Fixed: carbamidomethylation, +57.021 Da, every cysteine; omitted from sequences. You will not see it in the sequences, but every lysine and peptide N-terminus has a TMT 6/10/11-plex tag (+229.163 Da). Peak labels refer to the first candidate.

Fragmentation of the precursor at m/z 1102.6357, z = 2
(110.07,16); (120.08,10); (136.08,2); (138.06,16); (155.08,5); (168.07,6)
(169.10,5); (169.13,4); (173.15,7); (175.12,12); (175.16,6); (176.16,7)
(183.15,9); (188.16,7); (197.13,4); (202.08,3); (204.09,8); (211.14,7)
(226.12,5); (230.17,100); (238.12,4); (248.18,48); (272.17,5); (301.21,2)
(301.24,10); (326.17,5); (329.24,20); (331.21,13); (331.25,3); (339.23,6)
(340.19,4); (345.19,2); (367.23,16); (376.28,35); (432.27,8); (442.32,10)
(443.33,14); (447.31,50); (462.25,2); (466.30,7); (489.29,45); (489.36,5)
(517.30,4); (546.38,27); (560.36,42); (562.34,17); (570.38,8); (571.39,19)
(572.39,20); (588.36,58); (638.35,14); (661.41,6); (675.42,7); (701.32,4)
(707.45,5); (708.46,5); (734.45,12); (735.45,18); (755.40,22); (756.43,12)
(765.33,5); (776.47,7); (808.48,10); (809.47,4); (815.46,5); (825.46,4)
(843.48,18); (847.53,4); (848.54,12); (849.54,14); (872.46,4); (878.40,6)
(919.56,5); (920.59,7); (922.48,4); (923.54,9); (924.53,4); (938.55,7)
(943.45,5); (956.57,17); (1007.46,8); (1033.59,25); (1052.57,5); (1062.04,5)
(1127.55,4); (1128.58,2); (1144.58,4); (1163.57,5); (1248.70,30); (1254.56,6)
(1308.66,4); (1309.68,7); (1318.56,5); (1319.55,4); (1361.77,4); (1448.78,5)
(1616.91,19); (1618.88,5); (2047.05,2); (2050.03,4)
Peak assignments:
y1 +K 376.28
y2 +A 447.31
y3 +D 562.34
y4 +I 675.42
y5 +T 776.47
y6 +F 923.54
y7 +E 1052.57
y9 +PV 1248.70
y10 +L 1361.77
y13 +PAS 1616.91
b1 +T 331.21
b2 +T 432.27
b3 +G 489.29
b4 +V 588.36
b7 +PAS 843.48
b8 +L 956.57
b7-H2O 825.46
b8-H2O 938.55
a4 560.36
internal-PVE 326.17
immonium F 120.08
tag ion 230.17
Putative peptide: TTGVPASLPVEFTIDAK, 99%
Precursor mass error: +2.8 ppm
Matched intensity: 44%
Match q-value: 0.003
Source protein: Filamin-A (FLNA, P21333)
Location: 1557-1573
Measured neutral mass: 2203.257 Da
Termini: one end was not made by the enzyme
Residues whose order the peaks leave open: P5-S7, P9-V10

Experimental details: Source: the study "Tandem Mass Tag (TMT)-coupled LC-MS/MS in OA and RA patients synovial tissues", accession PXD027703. organism=Homo sapiens. Sample conditions: run type: fraction series; material: synovial tissue; mixed groups: rheumatoid arthritis pools and osteoarthritis pools; extract: high pH reversed-phase peptide fraction. The proteins were cleaved with trypsin. The fragmentation method was HCD, and the measurements were made on Q Exactive.